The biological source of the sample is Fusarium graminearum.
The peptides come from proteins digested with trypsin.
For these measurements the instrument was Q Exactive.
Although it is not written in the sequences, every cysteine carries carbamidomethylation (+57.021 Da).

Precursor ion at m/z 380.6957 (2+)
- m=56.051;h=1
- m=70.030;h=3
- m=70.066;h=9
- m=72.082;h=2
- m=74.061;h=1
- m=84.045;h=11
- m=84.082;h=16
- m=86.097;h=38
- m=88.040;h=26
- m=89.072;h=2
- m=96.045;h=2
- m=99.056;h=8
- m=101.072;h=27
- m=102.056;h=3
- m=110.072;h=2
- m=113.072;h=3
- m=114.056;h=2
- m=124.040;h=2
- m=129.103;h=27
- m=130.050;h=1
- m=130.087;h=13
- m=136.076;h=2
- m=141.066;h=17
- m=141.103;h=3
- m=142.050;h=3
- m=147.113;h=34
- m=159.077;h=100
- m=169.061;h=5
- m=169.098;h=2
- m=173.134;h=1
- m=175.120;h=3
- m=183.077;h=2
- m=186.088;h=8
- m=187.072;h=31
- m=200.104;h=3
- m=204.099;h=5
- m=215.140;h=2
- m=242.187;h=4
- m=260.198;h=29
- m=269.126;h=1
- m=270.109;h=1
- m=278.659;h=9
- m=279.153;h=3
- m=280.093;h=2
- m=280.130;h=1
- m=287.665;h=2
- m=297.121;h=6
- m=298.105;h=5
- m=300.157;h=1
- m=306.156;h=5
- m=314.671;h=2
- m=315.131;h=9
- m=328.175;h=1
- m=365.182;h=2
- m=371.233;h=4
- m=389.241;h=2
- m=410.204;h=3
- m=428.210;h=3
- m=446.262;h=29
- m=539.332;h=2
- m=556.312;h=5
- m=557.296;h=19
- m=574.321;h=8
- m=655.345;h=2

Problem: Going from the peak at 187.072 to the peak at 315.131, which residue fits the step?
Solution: Observed difference: 128.059. Matching residue: glutamine (Q). Residue mass: 128.059.

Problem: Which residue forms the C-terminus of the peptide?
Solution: Residue: lysine (K).

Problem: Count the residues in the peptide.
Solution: Length: 7 residues.

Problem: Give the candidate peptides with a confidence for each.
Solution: {"DAQGELK": 0.99}

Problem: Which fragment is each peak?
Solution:
- 84.045: E-H2O immonium
- 84.082: K-NH3 immonium
- 86.097: L/I immonium
- 88.040: a1
- 101.072: Q immonium
- 102.056: E immonium
- 129.103: y1-H2O
- 130.087: y1-NH3
- 147.113: y1
- 159.077: a2
- 169.061: b2-H2O
- 186.088: int. QG
- 187.072: b2
- 200.104: int. AQ
- 242.187: y2-H2O
- 260.198: y2
- 278.659: y5-H2O 2+
- 279.153: y5-NH3 2+
- 287.665: y5 2+
- 297.121: b3-H2O
- 298.105: b3-NH3
- 300.157: int. GEL
- 314.671: y6-NH3 2+
- 315.131: b3
- 371.233: y3-H2O
- 389.241: y3
- 446.262: y4
- 556.312: y5-H2O
- 557.296: y5-NH3
- 574.321: y5

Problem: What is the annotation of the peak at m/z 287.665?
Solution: The signal at m/z 287.665 is annotated y5 2+: the last 5 residues (QGELK), charge 2+.

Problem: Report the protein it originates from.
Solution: Uncharacterized protein (MDCFG202_LOCUS142868, A0A8H3K5F5, Gibberella zeae), residues 232 to 238 (other genes whose proteins hold it: 1).

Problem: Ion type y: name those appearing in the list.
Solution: y1, y2, y3, y4 and y5.